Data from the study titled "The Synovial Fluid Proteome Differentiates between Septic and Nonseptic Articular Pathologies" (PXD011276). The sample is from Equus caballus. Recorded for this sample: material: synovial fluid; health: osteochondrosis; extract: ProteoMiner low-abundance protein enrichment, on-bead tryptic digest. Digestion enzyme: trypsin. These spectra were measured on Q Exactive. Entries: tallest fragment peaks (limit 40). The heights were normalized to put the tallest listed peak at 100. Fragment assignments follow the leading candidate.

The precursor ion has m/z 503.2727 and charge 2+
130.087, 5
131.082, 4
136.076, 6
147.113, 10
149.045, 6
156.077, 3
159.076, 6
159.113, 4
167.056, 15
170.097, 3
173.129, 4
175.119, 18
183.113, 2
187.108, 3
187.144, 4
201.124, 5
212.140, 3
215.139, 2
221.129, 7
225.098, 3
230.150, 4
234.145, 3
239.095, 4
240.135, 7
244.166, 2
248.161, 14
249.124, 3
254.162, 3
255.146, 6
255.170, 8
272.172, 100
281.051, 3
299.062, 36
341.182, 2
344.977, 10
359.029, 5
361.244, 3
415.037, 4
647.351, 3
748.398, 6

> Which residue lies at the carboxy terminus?
Arginine [R].

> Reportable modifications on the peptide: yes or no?
The answer is no.

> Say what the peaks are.
y1 +R 175.119
y2 +P 272.172
y5 +FLD 647.351
y6 +T 748.398
b2 +AS 159.076
y2-H2O 254.162
y2-NH3 255.146
b3-H2O 240.135
b4-H2O 341.182
a2 131.082
a3 230.150
internal-SV-CO 159.113
internal-VT-CO 173.129
internal-VT-H2O 183.113
internal-SV 187.108
internal-VT 201.124
internal-TF-CO 221.129
internal-TF 249.124

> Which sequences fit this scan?
ASVTFLDPR, almost certain

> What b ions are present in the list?
b2.